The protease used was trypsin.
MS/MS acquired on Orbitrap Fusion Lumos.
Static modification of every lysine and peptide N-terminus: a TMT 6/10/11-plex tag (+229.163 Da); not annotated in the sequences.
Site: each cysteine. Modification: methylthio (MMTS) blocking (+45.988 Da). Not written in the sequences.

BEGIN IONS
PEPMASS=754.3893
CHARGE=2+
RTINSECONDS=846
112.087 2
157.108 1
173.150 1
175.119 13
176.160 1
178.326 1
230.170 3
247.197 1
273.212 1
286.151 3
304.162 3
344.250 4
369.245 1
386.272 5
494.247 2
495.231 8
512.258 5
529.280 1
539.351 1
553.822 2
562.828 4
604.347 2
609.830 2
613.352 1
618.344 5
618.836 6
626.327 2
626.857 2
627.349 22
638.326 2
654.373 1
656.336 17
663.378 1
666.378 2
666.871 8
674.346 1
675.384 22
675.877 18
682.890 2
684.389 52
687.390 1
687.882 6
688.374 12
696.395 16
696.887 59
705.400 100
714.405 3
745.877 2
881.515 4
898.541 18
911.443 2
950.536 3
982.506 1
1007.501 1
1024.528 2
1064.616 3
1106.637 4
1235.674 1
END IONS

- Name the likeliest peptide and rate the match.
  RLGPGGGGS(ph)RER 99%

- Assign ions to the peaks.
  prec-H3PO4++: 705.400
y1: 175.119
b11-H3PO4++: 618.344
b1: 386.272
b8: 881.515
b10-H3PO4: 1106.637
cleaved tag: 230.170
y2: 304.162
b9-H3PO4: 950.536
y2-H2O: 286.151
b10-H3PO4++: 553.822
y11-H3PO4: 1024.528
prec-NH3++: 745.877
y10-H3PO4: 911.443
R-NH3 immonium: 112.087
b3-NH3: 539.351
b11-H3PO4: 1235.674
y4-H3PO4: 529.280
y1-H2O: 157.108

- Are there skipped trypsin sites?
  It contains 2, located after R1 and R10.